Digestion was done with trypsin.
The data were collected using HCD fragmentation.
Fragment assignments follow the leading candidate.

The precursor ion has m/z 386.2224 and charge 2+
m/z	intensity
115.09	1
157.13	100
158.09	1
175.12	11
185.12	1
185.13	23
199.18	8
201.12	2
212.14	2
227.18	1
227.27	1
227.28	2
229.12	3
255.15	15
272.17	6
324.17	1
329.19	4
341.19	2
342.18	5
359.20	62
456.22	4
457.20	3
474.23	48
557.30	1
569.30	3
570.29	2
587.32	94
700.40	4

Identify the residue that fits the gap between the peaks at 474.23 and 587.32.
Peak-to-peak difference 113.09; matches leucine or isoleucine (L/I), residue mass 113.08.

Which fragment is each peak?
175.12 y1+ +R, 272.17 y2+ +P, 359.20 y3+ +S, 474.23 y4+ +D, 587.32 y5+ +L, 700.40 y6+ +L, 185.13 b2+ +AL, 158.09 y1-NH3+, 255.15 y2-NH3+, 341.19 y3-H2O+, 342.18 y3-NH3+, 456.22 y4-H2O+, 457.20 y4-NH3+, 569.30 y5-H2O+, 570.29 y5-NH3+, 157.13 a2+, 199.18 int LL-CO, 201.12 int LD-CO, 227.18 int LL, 229.12 int LD

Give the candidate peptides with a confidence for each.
{"ALLDSPR": "99%"}

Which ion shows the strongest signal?
It is a2+ at m/z 157.13: the first 2 residues (AL), charge 1+, minus CO.

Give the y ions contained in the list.
y1, y2, y3, y4, y5 and y6.